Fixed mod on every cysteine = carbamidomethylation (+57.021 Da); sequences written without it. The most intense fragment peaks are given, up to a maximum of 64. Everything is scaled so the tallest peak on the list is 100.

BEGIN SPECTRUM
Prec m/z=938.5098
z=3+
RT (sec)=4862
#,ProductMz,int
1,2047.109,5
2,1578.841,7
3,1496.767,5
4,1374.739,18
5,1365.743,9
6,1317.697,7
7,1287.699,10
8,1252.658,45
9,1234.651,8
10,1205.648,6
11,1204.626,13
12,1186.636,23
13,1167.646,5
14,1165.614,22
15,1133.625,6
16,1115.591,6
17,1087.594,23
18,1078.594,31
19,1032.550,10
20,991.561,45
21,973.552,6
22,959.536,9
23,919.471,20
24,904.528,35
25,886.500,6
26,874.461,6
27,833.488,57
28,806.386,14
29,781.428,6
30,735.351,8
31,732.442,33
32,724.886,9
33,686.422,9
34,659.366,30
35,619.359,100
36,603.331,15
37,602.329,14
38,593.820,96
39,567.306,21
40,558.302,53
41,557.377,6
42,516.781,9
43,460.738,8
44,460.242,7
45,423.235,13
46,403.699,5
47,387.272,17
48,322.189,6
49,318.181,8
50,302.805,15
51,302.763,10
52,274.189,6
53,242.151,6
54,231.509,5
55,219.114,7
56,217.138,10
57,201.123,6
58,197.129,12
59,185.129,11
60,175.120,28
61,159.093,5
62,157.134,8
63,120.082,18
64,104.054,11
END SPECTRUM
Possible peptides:
1. FALGM(ox)AQALLTALMISSSSATLPVTFR [0.99]
Elemental formula: C126H209N31O37S2; Matched intensity: 58%; Cleavages seen: 19 of 26; Neutral mass: 2812.508 Da
Peak labels: 104.054 (imm M) | 120.082 (imm F) | 157.134 (internal AL-CO) | 175.120 (y1) | 185.129 (internal AL) | 197.129 (internal PV) | 201.123 (internal IS) | 219.114 (b2) | 242.151 (internal ALG) | 322.189 (y2) | 423.235 (y3) | 602.329 (y5-NH3) | 619.359 (y5) | 732.442 (y6) | 735.351 (b7) | 806.386 (b8) | 833.488 (y7) | 904.528 (y8) | 919.471 (b9) | 973.552 (y9-H2O) | 991.561 (y9) | 1032.550 (b10) | 1078.594 (y10) | 1115.591 (b11-H2O) | 1165.614 (y11) | 1186.636 (b12-H2O) | 1204.626 (b12) | 1234.651 (y12-H2O) | 1252.658 (y12) | 1365.743 (y13) | 1496.767 (y14)

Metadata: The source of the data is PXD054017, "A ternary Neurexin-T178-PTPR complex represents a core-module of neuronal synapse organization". The study's record names Mus musculus and Rattus norvegicus. The digest was prepared with trypsin. The fragmentation method was HCD.